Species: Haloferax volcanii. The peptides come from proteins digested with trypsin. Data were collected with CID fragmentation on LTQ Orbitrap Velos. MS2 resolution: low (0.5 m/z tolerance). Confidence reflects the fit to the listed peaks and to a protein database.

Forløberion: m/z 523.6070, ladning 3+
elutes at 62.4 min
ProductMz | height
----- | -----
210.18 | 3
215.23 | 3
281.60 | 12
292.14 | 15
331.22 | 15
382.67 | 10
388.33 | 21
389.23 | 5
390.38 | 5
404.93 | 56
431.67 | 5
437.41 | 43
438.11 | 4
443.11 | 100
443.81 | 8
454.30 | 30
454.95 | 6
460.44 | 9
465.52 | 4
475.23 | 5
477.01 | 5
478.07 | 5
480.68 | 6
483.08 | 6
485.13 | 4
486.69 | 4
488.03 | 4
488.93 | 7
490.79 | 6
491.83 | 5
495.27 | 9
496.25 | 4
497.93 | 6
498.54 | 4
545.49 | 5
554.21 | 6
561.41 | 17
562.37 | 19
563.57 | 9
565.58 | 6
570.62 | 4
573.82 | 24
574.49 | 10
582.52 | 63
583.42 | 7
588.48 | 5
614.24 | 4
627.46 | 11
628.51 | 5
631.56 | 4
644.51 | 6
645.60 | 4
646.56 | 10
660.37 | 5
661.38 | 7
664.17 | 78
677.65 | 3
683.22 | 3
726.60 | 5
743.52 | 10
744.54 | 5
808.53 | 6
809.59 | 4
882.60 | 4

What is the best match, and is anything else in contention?
1) ELYQQVFVGDKSR (0.99)

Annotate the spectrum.
281.60 → y5(2+)
331.22 → y6(2+)
388.33 → b3-H2O
389.23 → b3-H2O M+1
404.93 → y7(2+)
443.11 → y11(3+)
454.30 → y8(2+)
495.27 → b8-H2O(2+)
562.37 → y5
582.52 → y10(2+)
661.38 → y6
664.17 → y11(2+)
808.53 → y7
809.59 → y7 M+1

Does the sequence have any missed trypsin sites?
1, after K11.

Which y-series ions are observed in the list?
y5, y6, y7, y8, y10 and y11.

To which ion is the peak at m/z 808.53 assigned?
That peak, m/z 808.53, is y7: the last 7 residues (FVGDKSR), charge 1+.